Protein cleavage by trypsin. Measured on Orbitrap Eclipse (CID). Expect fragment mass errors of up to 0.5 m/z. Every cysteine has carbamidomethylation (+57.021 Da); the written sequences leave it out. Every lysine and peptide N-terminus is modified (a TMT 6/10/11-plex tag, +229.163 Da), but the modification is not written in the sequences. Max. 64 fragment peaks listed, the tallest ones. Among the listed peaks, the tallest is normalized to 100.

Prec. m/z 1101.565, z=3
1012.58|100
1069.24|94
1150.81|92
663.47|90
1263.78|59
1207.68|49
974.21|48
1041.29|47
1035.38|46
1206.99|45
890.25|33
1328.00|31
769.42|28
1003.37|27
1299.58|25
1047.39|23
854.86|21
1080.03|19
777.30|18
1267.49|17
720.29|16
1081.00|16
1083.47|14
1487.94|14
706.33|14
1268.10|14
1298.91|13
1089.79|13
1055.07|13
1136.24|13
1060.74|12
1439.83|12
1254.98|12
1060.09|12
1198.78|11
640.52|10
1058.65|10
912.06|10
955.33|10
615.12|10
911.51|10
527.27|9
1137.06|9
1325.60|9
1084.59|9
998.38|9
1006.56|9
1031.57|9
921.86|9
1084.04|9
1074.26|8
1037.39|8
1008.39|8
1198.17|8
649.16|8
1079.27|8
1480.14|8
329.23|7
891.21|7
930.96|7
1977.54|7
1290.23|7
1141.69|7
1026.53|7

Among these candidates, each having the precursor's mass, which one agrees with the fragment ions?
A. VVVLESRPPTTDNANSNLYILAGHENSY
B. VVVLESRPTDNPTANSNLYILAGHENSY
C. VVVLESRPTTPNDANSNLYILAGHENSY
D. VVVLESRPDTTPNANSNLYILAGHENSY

Option B.

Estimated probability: 0.99
Peak identities: 329.23: b1, 527.27: b3, 640.52: b4 or y11^2+, 649.16: y5, 663.47: b10^2+, 706.33: y6, 720.29: b11^2+, 769.42: b5, 777.30: y7, 854.86: b14^2+, 890.25: y8, 891.21: y8 isotope, 912.06: b15^2+, 955.33: b16^2+, 974.21: b25^3+, 1003.37: y9, 1012.58: b7 or b17^2+, 1041.29: b27^3+, 1047.39: y19^2+, 1060.09: b18-H2O^2+, 1069.24: b18^2+, 1141.69: b19-H2O^2+, 1150.81: b19^2+, 1198.17: b20-H2O^2+, 1206.99: b20^2+, 1254.98: b21-H2O^2+ or b21-NH3^2+, 1263.78: b21^2+, 1267.49: y23^2+, 1290.23: b22-H2O^2+, 1299.58: b22^2+, 1325.60: b10, 1328.00: b23^2+, 1439.83: b11, 1487.94: y27^2+